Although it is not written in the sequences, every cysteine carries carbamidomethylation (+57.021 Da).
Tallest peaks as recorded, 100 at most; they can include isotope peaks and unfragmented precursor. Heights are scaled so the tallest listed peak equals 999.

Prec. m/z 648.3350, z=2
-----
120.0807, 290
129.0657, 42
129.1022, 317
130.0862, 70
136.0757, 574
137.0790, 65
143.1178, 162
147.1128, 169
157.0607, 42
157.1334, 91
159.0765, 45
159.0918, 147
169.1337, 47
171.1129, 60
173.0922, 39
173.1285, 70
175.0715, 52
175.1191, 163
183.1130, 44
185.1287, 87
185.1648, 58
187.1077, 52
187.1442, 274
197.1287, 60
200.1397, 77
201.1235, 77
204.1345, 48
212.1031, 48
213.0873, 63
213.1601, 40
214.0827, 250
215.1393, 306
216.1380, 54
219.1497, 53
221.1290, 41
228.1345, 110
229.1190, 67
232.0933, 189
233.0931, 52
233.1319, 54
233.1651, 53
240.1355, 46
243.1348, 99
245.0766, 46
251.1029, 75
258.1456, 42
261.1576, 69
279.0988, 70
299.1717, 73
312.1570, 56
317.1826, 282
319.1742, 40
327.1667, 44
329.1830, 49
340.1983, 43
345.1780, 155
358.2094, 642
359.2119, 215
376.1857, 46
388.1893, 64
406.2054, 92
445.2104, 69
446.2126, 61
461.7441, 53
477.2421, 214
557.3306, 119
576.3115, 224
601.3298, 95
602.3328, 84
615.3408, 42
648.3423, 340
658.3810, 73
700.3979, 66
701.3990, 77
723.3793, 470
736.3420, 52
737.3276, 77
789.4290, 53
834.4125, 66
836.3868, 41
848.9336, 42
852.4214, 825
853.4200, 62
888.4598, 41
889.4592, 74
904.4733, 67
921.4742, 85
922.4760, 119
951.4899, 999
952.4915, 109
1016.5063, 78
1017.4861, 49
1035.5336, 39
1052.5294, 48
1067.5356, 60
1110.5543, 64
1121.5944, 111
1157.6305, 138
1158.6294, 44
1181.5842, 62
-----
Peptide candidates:
- SSGIVEFVASGSR, firm
Modified residues: none; Chemical formula: C55H90N16O20; Theoretical neutral mass: 1294.6517 Da; Error: +2.9 ppm; Explained intensity: 40%
Marked peaks:
120.0807  imm(F)
157.0607  b2-H2O
175.0715  b2
175.1191  y1
214.0827  b3-H2O
232.0933  b3
240.1355  int SGI-H2O
258.1456  int SGI
317.1826  a4
319.1742  y3
327.1667  b4-H2O
345.1780  b4
376.1857  int VEF
406.2054  y4
477.2421  y5
576.3115  y6
723.3793  y7
834.4125  y8-H2O
852.4214  y8
853.4200  y8+i
951.4899  y9
952.4915  y9+i
1016.5063  b11-H2O
1121.5944  y11

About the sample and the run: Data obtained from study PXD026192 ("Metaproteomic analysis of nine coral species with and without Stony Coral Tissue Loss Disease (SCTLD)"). Coral skeleton with tissue was lysed in 5% SDS by brushing and tip sonication, then reduced (DTT), alkylated (CAA) and trypsin-digested on micro S-traps; label-free bottom-up LC-MS/MS on an Orbitrap Fusion Lumos. Experimental condition: organism: Meandrina meandrites; material: coral nubbin (tissue with skeleton). The peptides come from proteins digested with trypsin. Instrument for these spectra: Orbitrap Fusion Lumos.